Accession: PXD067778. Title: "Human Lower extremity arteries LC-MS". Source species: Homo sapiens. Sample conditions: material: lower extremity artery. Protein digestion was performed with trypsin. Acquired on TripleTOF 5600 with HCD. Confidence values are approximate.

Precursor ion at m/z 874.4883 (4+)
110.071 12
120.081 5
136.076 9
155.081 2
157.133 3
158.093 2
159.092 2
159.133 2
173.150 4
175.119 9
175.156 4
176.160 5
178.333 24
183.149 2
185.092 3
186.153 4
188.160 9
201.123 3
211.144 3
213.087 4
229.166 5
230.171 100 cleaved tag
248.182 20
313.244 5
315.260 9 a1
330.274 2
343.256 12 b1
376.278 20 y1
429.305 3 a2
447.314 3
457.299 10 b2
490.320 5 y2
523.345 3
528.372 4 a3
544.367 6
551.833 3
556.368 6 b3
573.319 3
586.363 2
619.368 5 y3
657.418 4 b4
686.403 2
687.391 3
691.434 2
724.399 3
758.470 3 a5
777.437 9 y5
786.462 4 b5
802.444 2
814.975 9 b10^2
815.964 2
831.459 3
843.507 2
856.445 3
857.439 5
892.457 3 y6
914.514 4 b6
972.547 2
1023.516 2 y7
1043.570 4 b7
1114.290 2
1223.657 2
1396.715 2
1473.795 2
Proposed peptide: [+229.1629]-LNVTEQEK[+229.1629]IDK[+229.1629]LMIEMDGTENK[+229.1629]
Confidence: 0.99
Next best: nothing close
PTMs: a TMT 6/10/11-plex tag on the N-terminus, a TMT 6/10/11-plex tag on K8, a TMT 6/10/11-plex tag on K11 and a TMT 6/10/11-plex tag on K22 | Formula: C140[13C]16H264N32[15N]4O48S2 | Monoisotopic mass: 3493.9183 Da | Precursor error: +1.6 ppm | Share of listed intensity explained: 52% | Bond coverage: 14 of 21 | Source protein: Alpha-enolase (ENO1, P06733) | Location: 82-103 | Species: Homo sapiens | Neutral mass: 3493.924 Da | Stretches of unproven order: K8-D10, K11-E15, G18-T19